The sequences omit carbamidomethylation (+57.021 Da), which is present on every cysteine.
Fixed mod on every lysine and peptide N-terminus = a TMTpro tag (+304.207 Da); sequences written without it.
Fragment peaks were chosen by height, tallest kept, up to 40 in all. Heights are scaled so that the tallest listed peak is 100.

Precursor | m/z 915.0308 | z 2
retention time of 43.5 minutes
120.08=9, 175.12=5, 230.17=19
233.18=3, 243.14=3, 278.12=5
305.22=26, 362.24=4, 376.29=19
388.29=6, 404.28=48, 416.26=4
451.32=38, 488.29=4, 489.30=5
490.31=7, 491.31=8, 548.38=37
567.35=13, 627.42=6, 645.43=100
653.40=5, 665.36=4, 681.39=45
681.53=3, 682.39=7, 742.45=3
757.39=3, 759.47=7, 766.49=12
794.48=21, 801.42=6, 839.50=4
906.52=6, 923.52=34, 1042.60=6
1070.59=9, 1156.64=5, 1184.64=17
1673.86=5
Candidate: VYNIEFNPPK
Estimated probability: 99%
Precursor error: +4.9 ppm | Share of listed intensity explained: 83% | Cleavages seen: 9 of 9 | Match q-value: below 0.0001 | Source protein: GTP:AMP phosphotransferase AK3, mitochondrial (Ak3, Q9WTP7) | Location: 137-146 | Organism: Mus musculus | Observed mass: 1828.047 Da | Order not fixed by the main ion series: none
Matched peaks:
120.08=9 "imm F", 175.12=5 "?", 230.17=19 "?"
233.18=3 "?", 243.14=3 "IE internal", 278.12=5 "YN internal"
305.22=26 "intact tag", 362.24=4 "?", 376.29=19 "a1"
388.29=6 "?", 404.28=48 "b1", 416.26=4 "?"
451.32=38 "y1", 488.29=4 "?", 489.30=5 "?"
490.31=7 "?", 491.31=8 "?", 548.38=37 "y2"
567.35=13 "b2", 627.42=6 "y3-H2O", 645.43=100 "y3"
653.40=5 "a3", 665.36=4 "?", 681.39=45 "b3"
681.53=3 "?", 682.39=7 "?", 742.45=3 "y4-NH3"
757.39=3 "?", 759.47=7 "y4", 766.49=12 "a4"
794.48=21 "b4", 801.42=6 "?", 839.50=4 "?"
906.52=6 "parent-NH3^2", 923.52=34 "b5", 1042.60=6 "a6"
1070.59=9 "b6", 1156.64=5 "a7", 1184.64=17 "b7"
1673.86=5 "?"

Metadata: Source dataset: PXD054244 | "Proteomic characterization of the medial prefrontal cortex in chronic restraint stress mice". Sampled organism(s): Mus musculus. Sample details: material: medial prefrontal cortex. The protein sample was treated with trypsin for digestion. Mass spectrometer used: Orbitrap Fusion Lumos.